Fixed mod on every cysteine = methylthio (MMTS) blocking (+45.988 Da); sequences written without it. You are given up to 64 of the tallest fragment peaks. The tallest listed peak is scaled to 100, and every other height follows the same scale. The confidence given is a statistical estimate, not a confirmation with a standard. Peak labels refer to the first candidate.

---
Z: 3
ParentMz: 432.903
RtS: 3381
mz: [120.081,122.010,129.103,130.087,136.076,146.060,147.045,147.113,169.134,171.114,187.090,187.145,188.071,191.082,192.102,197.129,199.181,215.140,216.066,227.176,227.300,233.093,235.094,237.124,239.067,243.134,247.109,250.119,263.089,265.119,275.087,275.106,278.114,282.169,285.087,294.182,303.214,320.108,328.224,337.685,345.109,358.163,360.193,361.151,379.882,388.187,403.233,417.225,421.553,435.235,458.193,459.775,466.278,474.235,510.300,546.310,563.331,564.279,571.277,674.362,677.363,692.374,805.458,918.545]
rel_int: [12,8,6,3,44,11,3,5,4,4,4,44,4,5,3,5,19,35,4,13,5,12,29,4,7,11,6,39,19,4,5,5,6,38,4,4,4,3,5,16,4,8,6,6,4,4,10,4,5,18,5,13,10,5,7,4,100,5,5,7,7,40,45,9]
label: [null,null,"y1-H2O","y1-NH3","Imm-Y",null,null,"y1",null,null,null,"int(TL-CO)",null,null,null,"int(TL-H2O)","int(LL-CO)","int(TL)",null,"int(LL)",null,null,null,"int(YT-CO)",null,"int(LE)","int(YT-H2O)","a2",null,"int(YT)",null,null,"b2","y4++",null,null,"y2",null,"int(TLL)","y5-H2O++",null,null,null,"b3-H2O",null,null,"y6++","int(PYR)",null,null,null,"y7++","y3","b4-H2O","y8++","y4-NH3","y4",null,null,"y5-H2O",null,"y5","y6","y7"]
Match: NYTLLEPYRK 0.99
Modified residues: none
Calculated monoisotopic mass: 1295.6874 Da
Cleavages seen: 8 of 9
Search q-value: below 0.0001
Neutral mass: 1295.687 Da
Stretches of unproven order: N1-Y2

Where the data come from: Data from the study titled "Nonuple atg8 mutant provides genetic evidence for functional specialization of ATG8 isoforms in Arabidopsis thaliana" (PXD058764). Species: Arabidopsis thaliana. Conditions of this sample: strain: Col-0; material: seedlings, 7-day-old; extract: streptavidin pull-down of biotinylated proteins, on-bead trypsin digest. Protease for the digest: trypsin. Data were collected with HCD fragmentation on Orbitrap Exploris 480.